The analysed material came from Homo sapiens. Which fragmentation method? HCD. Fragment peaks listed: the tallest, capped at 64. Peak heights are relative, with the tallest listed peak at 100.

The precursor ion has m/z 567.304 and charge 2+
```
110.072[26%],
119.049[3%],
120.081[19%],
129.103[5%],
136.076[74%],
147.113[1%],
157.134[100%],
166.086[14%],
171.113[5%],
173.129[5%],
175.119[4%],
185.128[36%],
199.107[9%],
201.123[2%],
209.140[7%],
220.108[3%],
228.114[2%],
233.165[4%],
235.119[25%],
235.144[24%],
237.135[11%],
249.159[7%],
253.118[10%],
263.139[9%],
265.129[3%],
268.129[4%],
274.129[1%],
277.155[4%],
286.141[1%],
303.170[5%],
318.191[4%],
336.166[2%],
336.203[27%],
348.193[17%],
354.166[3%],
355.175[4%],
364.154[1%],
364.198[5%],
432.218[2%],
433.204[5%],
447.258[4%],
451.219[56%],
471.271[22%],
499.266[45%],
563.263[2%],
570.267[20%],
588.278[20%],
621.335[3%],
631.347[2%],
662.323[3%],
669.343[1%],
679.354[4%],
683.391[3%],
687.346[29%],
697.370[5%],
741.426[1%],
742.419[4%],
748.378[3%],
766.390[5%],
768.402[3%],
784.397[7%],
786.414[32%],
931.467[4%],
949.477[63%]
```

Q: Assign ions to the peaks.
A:
y1: 166.086
y2: 253.118
y3: 354.166
y4: 451.219
y5: 588.278
y6: 687.346
y7: 786.414
y8: 949.477
b2: 185.128
b3: 348.193
b4: 447.258
b6: 683.391
y4-H2O: 433.204
y5-H2O: 570.267
y7-H2O: 768.402
y8-H2O: 931.467
a2: 157.134
int PT-CO: 171.113
int PT: 199.107
int VH-CO: 209.140
int HP: 235.119
int YV-CO: 235.144
int VH: 237.135
int LY-CO: 249.159
int YV: 263.139
int PTS-H2O: 268.129
int LY: 277.155
int PTS: 286.141
int HPT: 336.166
int VVH: 336.203
int YVVH: 499.266
Imm-H: 110.072
Imm-F: 120.081
Imm-Y: 136.076

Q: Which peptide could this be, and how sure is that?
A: {"ALYVVHPTSF": "secure, 99%"}

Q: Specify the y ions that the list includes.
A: y1, y2, y3, y4, y5, y6, y7 and y8.

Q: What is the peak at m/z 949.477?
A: m/z 949.477: y8, the last 8 residues (YVVHPTSF), charge 1+.